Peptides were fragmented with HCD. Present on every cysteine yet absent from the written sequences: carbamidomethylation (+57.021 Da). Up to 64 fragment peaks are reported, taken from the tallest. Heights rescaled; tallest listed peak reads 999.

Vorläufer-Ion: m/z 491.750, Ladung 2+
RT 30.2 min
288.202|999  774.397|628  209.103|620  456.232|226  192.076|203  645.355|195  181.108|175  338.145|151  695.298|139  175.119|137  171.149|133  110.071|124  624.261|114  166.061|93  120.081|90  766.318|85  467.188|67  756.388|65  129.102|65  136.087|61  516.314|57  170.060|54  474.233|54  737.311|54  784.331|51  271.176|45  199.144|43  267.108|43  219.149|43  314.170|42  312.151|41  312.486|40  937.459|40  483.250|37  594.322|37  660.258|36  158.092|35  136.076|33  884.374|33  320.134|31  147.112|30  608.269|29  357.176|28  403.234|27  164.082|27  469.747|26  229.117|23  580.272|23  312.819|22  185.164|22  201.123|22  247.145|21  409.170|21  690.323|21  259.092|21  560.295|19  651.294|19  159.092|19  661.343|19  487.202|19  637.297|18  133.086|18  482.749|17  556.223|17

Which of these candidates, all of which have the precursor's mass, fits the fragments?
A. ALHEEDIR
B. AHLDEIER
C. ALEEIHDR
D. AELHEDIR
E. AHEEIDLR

AHEEIDLR, candidate E. Series b and y, matched ions: 6 for A, 4 for B, 3 for C, 7 for D and 12 for E.

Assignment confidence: very strong, 99%
Explained peaks: 288.202: y2, 774.397: y6, 209.103: b2, 456.232: y7 2+, 645.355: y5, 181.108: a2, 338.145: b3, 695.298: b6, 175.119: y1, 110.071: immonium H, 467.188: b4, 756.388: y6-H2O, 516.314: y4, 271.176: y2-NH3, 267.108: int HE, 158.092: y1-NH3, 320.134: b3-H2O, 403.234: y3, 229.117: int ID, 580.272: b5, 201.123: int ID-CO, 259.092: int EE, 487.202: int EEID, 482.749: parent-H2O 2+